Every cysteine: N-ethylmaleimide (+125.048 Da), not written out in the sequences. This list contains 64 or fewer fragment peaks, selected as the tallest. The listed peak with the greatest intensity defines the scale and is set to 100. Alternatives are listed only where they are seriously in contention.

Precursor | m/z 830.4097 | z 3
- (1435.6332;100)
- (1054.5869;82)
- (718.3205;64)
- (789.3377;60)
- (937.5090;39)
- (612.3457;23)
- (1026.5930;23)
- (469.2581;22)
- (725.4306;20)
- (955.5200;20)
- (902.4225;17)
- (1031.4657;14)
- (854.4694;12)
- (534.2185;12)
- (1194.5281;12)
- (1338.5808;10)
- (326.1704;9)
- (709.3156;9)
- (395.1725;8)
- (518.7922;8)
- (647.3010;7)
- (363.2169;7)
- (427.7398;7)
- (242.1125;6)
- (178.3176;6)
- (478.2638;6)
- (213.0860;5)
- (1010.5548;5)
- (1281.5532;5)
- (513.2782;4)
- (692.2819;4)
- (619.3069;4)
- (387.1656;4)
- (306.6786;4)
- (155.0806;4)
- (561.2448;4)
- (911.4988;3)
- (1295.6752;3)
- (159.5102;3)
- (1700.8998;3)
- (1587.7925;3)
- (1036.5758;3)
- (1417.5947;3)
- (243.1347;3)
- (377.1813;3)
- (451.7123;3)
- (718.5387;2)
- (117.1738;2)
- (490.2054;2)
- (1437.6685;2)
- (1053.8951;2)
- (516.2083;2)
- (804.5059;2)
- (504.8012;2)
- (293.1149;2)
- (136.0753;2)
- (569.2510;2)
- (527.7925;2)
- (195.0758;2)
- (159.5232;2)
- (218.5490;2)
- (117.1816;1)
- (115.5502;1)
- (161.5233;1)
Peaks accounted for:
136.08,imm(Y)
155.08,internal PG
242.11,internal PGS
243.13,internal IE
293.11,internal YE
306.68,b5^2
363.22,b6^2
395.17,y6^2
427.74,b7^2
451.71,y7^2
469.26,b8-18^2
478.26,b8^2
490.21,y3
513.28,b4
518.79,b9-18^2
527.79,b9^2
534.22,internal PGSYE
561.24,y4
612.35,b5
647.30,internal PGSYEL
692.28,y5
709.32,y12-18^2
718.32,y12^2
725.43,b6
789.34,y6
854.47,b7
902.42,y7
937.51,b8-18
955.52,b8
1026.59,a9
1031.47,y8
1036.58,b9-18
1054.59,b9
1194.53,y9
1281.55,y10
1338.58,y11
1435.63,y12
1587.79,b14
Match: RENIVIETVPGSYELPMACSR (near certain)
Mods: only the fixed ones | Chemical formula: C107H173N29O35S2 | Error: -0.7 ppm | Explained intensity: 89% | Cleavages seen: 15 of 20 | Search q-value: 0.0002 | Precursor neutral mass: 2488.207 Da | Order not fixed by the main ion series: R1-I4, C19-R21

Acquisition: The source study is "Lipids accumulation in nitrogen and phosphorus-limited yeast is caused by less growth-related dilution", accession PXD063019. Species in the dataset: Yarrowia lipolytica and Rhodotorula toruloides. Recorded for this sample: strain: IFO0880; material: cells; method: label-free data-dependent acquisition, Orbitrap Fusion Lumos. The enzyme used for digestion was trypsin. Fragment ions were generated by HCD.